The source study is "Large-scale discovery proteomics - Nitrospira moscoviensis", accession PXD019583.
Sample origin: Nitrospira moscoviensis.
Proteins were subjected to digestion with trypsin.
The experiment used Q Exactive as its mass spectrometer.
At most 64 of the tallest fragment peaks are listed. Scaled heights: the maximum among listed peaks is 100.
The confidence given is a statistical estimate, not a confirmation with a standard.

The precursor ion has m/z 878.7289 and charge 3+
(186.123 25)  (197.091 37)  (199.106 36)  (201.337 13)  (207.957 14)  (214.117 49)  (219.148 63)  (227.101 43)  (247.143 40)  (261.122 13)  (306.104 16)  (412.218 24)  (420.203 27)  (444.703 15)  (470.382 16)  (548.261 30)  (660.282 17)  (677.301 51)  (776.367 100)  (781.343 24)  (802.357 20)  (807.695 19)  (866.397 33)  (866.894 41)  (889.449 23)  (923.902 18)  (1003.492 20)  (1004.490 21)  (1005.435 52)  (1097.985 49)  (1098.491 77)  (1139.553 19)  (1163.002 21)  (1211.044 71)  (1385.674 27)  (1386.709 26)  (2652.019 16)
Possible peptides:
* VNPEGKYDQEYTNANIVEQGMGR + a sodium ion in place of a proton (+21.982 Da) (site open) (high)
Protein: Putative monohem cytochrome c (NITMOv2_3641, A0A0K2GGE8); Location: 200-222; Protein's organism: Nitrospira moscoviensis; Measured neutral mass: 2633.165 Da
Peaks accounted for:
420.203  y4
548.261  y5
677.301  y6
776.367  y7
889.449  y8
1003.492  y9
802.357  y14++
866.397  y15++
923.902  y16++
1005.435  y17++
1097.985  y19++
1211.044  y21++
807.695  y21+++
214.117  b2
660.282  y6-NH3
197.091  b2-NH3
186.123  a2
199.106  internal PE-CO
227.101  internal PE
412.218  internal PEGK
866.894  y15++ isotope
1004.490  y9 isotope
1098.491  y19++ isotope